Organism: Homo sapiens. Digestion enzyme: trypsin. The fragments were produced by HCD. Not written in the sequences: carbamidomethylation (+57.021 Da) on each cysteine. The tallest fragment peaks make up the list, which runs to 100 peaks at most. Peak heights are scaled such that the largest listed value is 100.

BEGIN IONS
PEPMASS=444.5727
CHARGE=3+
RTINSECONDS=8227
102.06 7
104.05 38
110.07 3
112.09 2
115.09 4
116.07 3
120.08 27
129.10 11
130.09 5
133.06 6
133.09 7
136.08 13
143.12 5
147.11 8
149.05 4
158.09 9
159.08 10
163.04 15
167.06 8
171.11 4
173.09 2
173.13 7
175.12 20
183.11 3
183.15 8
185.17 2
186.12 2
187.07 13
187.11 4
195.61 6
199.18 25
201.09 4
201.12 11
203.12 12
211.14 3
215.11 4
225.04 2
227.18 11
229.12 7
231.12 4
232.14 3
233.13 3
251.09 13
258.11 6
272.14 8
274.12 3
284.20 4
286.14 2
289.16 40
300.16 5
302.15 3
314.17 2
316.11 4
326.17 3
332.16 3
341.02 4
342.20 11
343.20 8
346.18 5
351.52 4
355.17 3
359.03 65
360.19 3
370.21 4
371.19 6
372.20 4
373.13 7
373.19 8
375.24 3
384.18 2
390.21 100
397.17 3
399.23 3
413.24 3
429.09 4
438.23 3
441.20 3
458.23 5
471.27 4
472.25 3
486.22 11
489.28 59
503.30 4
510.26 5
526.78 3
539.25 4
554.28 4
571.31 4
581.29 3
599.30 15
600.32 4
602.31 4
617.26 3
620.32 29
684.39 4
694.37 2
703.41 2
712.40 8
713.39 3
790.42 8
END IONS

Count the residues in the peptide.
It has 13 residues.

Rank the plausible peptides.
LLDAEGLMVTGGR [99%]

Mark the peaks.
{"102.06": "immonium E", "104.05": "immonium M", "112.09": "immonium R-17", "143.12": "internal-GL-28", "158.09": "y1-17", "159.08": "internal-TG", "171.11": "internal-GL", "173.09": "internal-AE-28", "173.13": "internal-VT-28", "175.12": "y1", "183.11": "internal-VT-18", "187.07": "internal-DA", "195.61": "y4^2", "199.18": "a2", "201.09": "internal-AE", "201.12": "internal-VT", "203.12": "internal-MV-28", "215.11": "y2-17", "227.18": "b2", "229.12": "internal-LD", "231.12": "internal-MV", "232.14": "y2", "258.11": "internal-AEG", "272.14": "y3-17", "289.16": "y3", "300.16": "internal-LDA", "302.15": "y6-17^2", "316.11": "internal-DAE", "332.16": "internal-MVT", "342.20": "b3", "372.20": "y4-18", "373.13": "internal-DAEG", "373.19": "y4-17", "390.21": "y4", "413.24": "b4", "471.27": "y5-18", "472.25": "y5-17", "489.28": "y5", "571.31": "a6", "581.29": "b6-18", "599.30": "b6", "602.31": "y6-18", "620.32": "y6", "684.39": "a7", "712.40": "b7", "790.42": "y8"}

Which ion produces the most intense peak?
The ion y4 accounts for m/z 390.21: the last 4 residues (TGGR), charge 1+.

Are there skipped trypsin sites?
No missed cleavages.

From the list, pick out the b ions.
b2, b3, b4, b6 and b7.